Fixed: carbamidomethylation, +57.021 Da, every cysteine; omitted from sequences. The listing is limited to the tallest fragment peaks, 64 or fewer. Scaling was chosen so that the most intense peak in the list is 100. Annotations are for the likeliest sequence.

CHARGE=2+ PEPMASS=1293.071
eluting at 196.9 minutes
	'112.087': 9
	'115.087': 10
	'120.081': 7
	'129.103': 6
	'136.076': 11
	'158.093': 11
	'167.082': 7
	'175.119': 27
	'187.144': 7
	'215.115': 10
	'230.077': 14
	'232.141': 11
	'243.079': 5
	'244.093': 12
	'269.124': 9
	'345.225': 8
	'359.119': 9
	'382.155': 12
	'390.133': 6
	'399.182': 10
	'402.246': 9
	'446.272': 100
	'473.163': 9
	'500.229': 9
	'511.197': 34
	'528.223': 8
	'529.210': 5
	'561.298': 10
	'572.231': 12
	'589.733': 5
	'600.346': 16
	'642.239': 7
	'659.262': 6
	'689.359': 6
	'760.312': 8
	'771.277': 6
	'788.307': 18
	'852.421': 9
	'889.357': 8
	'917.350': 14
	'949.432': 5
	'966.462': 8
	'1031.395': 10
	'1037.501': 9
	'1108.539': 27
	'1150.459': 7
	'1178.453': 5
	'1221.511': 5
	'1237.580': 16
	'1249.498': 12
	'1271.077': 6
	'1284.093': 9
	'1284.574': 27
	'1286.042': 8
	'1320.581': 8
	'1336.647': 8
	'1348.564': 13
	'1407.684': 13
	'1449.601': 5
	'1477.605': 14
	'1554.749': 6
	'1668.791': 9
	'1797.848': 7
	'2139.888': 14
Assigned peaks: 175.119 (y1 +R) | 232.141 (y2 +G) | 345.225 (y3 +I) | 446.272 (y4 +T) | 561.298 (y5 +D) | 689.359 (y6 +Q) | 852.421 (y7 +Y) | 966.462 (y8 +N) | 1037.501 (y9 +A) | 1108.539 (y10 +A) | 1237.580 (y11 +E) | 1336.647 (y12 +V) | 1407.684 (y13 +A) | 1554.749 (y14 +F) | 1668.791 (y15 +N) | 1797.848 (y16 +E) | 243.079 (b2 +[Gln->pyro-Glu]-QM) | 399.182 (b3 +R) | 528.223 (b4 +E) | 659.262 (b5 +M) | 788.307 (b6 +E) | 917.350 (b7 +E) | 1031.395 (b8 +N) | 1178.453 (b9 +F) | 1249.498 (b10 +A) | 1348.564 (b11 +V) | 1477.605 (b12 +E) | 2139.888 (b18) | 158.093 (y1-NH3) | 215.115 (y2-NH3) | 949.432 (y8-NH3) | 382.155 (b3-NH3) | 511.197 (b4-NH3) | 642.239 (b5-NH3) | 771.277 (b6-NH3) | 500.229 (a4) | 760.312 (a6) | 889.357 (a7) | 1150.459 (a9) | 1221.511 (a10) | 244.093 (int(EN)) | 390.133 (int(EME)) | 112.087 (immonium R-NH3) | 120.081 (immonium F) | 136.076 (immonium Y)
Proposed peptide: [Gln->pyro-Glu]-QMREMEENFAVEAANYQDTIGR
Certainty: near certain, 99%
Modifications: cyclisation to pyroglutamate on the N-terminus; Intensity explained: 76%; Measured neutral mass: 2584.127 Da; Order not shown by the fragments: Q1-M2

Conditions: Organism of origin: Homo sapiens. Conditions of this sample: material: peripheral blood mononuclear cells; treatment: inflammatory stimulation plus dexamethasone; extract: nuclear proteins; method: Q Exactive LC-MS/MS. Enzyme: trypsin. Ion dissociation was performed by HCD.